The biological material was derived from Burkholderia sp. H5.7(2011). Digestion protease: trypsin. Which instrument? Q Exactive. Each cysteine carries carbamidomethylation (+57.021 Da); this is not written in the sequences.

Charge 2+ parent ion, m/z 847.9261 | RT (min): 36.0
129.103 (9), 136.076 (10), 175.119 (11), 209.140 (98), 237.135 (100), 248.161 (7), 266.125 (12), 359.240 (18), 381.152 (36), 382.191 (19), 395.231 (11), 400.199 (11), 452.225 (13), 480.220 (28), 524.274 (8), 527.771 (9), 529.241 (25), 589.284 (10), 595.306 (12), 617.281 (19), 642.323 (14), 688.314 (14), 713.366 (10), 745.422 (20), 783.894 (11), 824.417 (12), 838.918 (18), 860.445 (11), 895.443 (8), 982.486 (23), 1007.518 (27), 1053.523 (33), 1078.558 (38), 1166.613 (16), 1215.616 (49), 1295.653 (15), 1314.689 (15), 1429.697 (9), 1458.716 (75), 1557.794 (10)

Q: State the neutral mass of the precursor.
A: (m/z − 1.00728) × 2 = 1693.838 Da.

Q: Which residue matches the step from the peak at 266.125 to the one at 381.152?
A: Difference 115.027, in line with aspartate (D) (residue mass 115.027).

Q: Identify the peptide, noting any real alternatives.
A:
* AGHDVHAFDLSADALR	good

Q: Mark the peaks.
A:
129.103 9 n/a
136.076 10 n/a
175.119 11 y1
209.140 98 n/a
237.135 100 n/a
248.161 7 n/a
266.125 12 b3
359.240 18 y3
381.152 36 b4
382.191 19 n/a
395.231 11 n/a
400.199 11 n/a
452.225 13 a5
480.220 28 b5
524.274 8 n/a
527.771 9 n/a
529.241 25 n/a
589.284 10 a6
595.306 12 n/a
617.281 19 b6
642.323 14 n/a
688.314 14 b7
713.366 10 n/a
745.422 20 y7
783.894 11 y14^2+
824.417 12 n/a
838.918 18 precursor-H2O^2+
860.445 11 y8
895.443 8 n/a
982.486 23 n/a
1007.518 27 y9
1053.523 33 n/a
1078.558 38 y10
1166.613 16 n/a
1215.616 49 y11
1295.653 15 n/a
1314.689 15 y12
1429.697 9 y13
1458.716 75 n/a
1557.794 10 n/a

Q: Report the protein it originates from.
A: 3-hydroxyisobutyrate dehydrogenase (WT26_31535, A0A1B4Q2A9, Burkholderia cepacia), residues 22 to 37; the same sequence is also encoded elsewhere (other genes: 3).

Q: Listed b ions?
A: b3, b4, b5, b6 and b7.